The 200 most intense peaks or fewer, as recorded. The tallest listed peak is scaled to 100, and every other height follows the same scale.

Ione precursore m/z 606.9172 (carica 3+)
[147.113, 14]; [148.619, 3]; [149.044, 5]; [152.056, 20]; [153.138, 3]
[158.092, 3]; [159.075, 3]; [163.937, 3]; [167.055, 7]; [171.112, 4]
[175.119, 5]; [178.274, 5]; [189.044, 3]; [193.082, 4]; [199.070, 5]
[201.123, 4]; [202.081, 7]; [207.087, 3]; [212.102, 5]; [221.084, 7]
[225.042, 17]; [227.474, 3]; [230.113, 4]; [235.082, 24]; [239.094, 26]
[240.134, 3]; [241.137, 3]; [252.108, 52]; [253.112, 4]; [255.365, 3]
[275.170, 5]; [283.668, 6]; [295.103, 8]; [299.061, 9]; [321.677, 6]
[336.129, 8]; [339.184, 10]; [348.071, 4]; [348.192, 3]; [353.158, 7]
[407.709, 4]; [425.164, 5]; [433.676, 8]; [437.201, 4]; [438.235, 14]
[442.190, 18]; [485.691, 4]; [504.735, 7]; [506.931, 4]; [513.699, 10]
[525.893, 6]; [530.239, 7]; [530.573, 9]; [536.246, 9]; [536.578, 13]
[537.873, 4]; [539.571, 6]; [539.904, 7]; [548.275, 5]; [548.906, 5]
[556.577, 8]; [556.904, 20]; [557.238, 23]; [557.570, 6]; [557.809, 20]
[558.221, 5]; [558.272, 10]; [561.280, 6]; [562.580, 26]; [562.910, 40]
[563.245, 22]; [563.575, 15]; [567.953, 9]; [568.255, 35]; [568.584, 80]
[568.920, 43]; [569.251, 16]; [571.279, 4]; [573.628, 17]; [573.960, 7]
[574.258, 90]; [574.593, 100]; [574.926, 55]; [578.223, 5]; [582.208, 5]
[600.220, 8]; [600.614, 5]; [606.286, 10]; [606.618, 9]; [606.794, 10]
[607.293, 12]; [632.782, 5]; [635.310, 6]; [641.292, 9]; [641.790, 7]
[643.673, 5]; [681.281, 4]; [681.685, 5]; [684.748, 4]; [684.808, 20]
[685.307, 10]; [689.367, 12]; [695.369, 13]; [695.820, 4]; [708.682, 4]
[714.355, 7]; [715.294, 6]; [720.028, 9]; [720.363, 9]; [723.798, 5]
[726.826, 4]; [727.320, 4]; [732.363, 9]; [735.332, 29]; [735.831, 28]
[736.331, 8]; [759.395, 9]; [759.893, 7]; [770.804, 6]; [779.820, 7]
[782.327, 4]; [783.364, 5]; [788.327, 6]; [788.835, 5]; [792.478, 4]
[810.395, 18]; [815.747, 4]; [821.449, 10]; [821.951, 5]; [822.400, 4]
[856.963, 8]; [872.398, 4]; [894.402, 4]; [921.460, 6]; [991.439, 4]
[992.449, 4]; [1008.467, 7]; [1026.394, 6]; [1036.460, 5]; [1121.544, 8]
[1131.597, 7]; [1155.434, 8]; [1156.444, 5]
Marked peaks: 147.113 is y1+ +K; 275.170 is y2+ +Q; 438.235 is y3+ +Y; 283.668 is y4++ +K; 695.369 is y5+ +E; 348.192 is y5++; 810.395 is y6+ +D; 252.108 is b2+ +NH; 353.158 is b3+ +T; 600.220 is b5+ +SC[+57.0215]; 339.184 is y5-H2O++; 1008.467 is y8-H3PO4+; 504.735 is y8-H3PO4++; 1121.544 is y9-H3PO4+; 561.280 is y9-H3PO4++; 641.292 is y10-H3PO4++; 681.281 is y10-H2O++; 684.808 is y11-H3PO4++; 735.332 is y12-H3PO4++; 235.082 is b2-NH3+; 336.129 is b3-NH3+; 582.208 is b5-H2O+; 782.327 is b7-H3PO4+; 1026.394 is b9-H3PO4+; 513.699 is b9-H3PO4++; 1155.434 is b10-H3PO4+; 578.223 is b10-H3PO4++; 723.798 is b12-H3PO4++; 574.258 is prec-H3PO4+++; 253.112 is b2+ 13C; 574.593 is prec-H3PO4+++ 13C; 574.926 is prec-H3PO4+++ 13C2; 641.790 is y10-H3PO4++ 13C; 685.307 is y11-H3PO4++ 13C; 735.831 is y12-H3PO4++ 13C; 736.331 is y12-H3PO4++ 13C2; 1156.444 is b10-H3PO4+ 13C
Best hit: NHTSC[+57.0215]IS[+79.9663]EDEKYQK (0.99)
Mass error: +0.3 ppm | Cleavages seen: 9 of 13 | Precursor neutral mass: 1817.730 Da

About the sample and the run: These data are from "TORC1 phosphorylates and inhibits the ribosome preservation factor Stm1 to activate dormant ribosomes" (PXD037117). Organisms in this study: Saccharomyces cerevisiae and Homo sapiens. Sample details: extract: phosphopeptides (Fe(III)-IMAC enrichment). The instrument used was Orbitrap Fusion Lumos.